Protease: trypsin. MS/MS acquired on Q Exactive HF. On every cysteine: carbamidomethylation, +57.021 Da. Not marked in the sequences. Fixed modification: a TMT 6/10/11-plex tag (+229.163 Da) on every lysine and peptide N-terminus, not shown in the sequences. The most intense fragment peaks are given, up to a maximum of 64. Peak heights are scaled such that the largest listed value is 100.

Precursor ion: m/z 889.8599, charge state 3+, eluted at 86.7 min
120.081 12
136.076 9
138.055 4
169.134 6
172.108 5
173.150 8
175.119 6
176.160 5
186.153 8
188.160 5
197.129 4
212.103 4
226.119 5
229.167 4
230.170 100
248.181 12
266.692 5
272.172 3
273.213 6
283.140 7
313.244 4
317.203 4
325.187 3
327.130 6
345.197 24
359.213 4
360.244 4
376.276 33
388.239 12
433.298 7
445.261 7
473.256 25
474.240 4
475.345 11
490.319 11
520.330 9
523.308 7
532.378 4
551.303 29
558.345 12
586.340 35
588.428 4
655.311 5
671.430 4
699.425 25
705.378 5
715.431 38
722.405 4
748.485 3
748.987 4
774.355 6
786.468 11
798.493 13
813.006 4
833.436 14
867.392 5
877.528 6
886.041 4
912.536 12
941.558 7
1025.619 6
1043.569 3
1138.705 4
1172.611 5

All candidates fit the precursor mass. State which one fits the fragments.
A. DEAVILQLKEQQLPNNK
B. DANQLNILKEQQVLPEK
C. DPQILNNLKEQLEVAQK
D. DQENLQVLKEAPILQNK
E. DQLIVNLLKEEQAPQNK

E. Count of matched b and y ions: 4 for A, 2 for B, 2 for C, 5 for D and 18 for E.

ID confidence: very high
Peaks accounted for: 226.119 [internal-PQ]; 230.170 [tag ion]; 317.203 [a1]; 345.197 [b1]; 376.276 [y1]; 445.261 [a2]; 473.256 [b2]; 490.319 [y2]; 558.345 [a3]; 586.340 [b3]; 671.430 [a4]; 699.425 [b4]; 715.431 [y4]; 748.485 [b9^2+]; 748.987 [b9^2+ isotope]; 786.468 [y5]; 798.493 [b5]; 813.006 [b10^2+]; 877.528 [b11^2+]; 912.536 [b6]; 941.558 [b12^2+]; 1025.619 [b7]; 1043.569 [y7]; 1138.705 [b8]; 1172.611 [y8]